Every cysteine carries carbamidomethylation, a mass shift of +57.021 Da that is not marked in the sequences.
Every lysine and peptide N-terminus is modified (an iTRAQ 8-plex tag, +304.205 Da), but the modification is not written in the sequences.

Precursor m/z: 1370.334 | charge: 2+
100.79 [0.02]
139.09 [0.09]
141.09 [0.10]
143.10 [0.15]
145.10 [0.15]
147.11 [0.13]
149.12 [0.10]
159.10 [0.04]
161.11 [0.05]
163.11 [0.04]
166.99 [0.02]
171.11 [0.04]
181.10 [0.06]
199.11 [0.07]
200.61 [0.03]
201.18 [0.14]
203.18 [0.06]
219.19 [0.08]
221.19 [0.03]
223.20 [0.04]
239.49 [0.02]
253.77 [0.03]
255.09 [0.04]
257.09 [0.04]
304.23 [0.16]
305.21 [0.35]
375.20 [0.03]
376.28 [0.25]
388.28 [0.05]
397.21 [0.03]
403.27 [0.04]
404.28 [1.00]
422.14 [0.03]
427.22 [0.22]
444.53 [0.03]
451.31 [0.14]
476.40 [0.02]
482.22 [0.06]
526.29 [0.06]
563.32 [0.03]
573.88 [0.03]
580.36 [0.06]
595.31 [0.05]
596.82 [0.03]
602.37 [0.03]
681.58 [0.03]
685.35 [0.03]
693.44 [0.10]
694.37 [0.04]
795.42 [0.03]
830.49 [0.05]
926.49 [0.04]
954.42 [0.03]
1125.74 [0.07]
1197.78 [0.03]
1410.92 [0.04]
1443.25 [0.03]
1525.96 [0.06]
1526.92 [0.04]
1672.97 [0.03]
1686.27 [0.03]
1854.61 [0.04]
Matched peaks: 451.31 [y1], 580.36 [y2], 693.44 [y3], 1125.74 [y4], 1410.92 [y7], 1525.96 [y8], 404.28 [b1], 602.37 [b3], 830.49 [b5], 563.32 [y2-NH3], 376.28 [a1], 427.22 [internal PTID], 526.29 [internal PTIDV]
Proposed sequence: VPTIDVSVVDLTAKLEK
Confidence: 99%
Close rivals: none
Formula: C103[13C]21H215N28[15N]3O36 | Theoretical neutral mass: 2738.6562 Da | Bonds covered: 9 of 16 | Precursor neutral mass: 2738.653 Da | Stretches of unproven order: P2-T3, I4-D5, V6-V9, L11-A13

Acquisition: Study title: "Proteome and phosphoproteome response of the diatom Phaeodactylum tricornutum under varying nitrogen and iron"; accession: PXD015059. Sample origin: Phaeodactylum tricornutum. Sample conditions: material: cells. Protease used: trypsin. The mass spectrometer was LTQ Orbitrap Velos.